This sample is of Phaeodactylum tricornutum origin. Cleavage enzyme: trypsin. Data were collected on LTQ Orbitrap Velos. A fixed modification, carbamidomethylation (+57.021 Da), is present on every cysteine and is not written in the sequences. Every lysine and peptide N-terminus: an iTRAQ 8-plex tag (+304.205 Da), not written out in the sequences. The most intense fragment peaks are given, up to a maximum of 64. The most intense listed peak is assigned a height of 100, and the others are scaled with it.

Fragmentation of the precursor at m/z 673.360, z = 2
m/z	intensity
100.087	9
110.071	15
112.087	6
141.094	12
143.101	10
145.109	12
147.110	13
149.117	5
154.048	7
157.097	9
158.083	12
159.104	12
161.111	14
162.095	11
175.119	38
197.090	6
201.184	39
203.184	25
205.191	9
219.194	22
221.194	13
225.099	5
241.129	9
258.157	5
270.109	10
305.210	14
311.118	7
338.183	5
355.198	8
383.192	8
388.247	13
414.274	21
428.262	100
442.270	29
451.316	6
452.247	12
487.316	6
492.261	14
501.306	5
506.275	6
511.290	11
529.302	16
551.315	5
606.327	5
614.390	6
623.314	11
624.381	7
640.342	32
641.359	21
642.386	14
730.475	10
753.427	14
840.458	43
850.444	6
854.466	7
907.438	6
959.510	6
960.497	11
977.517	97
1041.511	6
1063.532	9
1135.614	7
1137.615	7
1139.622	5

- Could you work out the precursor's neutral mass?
  By the relation M = (m/z − 1.00728) × 2, M is 1344.705 Da.

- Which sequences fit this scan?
  HSLPDGLM(ox)R (prob. 0.99)

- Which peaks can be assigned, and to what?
  428.262: y4-CH4SO
840.458: y8-CH4SO
175.119: y1
640.342: y6-CH4SO
442.270: b1
641.359: precursor-CH4SO++
414.274: a1
529.302: b2
110.071: Imm-H
753.427: y7-CH4SO
642.386: b3
492.261: y4
305.210: intact tag
511.290: b2-H2O
854.466: b5
624.381: b3-H2O
614.390: a3
112.087: Imm-R-NH3
501.306: a2
258.157: y2-CH4SO